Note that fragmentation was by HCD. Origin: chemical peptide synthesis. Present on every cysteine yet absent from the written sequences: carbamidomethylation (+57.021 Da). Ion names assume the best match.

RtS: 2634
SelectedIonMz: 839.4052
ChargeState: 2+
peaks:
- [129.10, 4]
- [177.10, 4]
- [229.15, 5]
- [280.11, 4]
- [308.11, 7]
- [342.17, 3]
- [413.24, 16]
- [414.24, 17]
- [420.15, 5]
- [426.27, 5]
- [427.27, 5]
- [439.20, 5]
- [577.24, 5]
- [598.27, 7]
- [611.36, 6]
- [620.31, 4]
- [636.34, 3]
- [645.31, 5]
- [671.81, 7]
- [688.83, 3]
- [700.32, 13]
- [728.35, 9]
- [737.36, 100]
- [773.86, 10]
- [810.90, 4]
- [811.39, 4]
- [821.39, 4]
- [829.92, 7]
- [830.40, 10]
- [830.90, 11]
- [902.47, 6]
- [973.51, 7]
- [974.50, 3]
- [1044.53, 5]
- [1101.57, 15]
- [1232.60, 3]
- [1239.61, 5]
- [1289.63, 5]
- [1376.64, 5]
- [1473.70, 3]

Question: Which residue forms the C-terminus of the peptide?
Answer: Leucine or isoleucine (L/I).

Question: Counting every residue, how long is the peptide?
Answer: The peptide is 16 residues long.

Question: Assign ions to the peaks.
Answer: 439.20 (y3 +CFL), 902.47 (y7), 973.51 (y8 +A), 1044.53 (y9 +A), 1101.57 (y10 +G), 1232.60 (y11 +M), 1289.63 (y12 +G), 645.31 (y12(2+)), 1376.64 (y13 +S), 688.83 (y13(2+)), 1473.70 (y14 +P), 737.36 (y14(2+)), 810.90 (y15(2+) +F), 577.24 (b6), 1239.61 (b13), 620.31 (b13(2+)), 700.32 (b14(2+) +C), 773.86 (b15(2+) +F), 728.35 (y14-18(2+)), 177.10 (a2), 830.40 (precursor-18(2+)), 830.90 (precursor-17(2+)), 280.11 (int(CF-28)), 308.11 (int(CF)), 811.39 (y15(2+) 13C)

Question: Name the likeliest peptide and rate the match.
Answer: GFPSGMGAAGRHLCFL
ID confidence: very strong
Not ruled out: n/a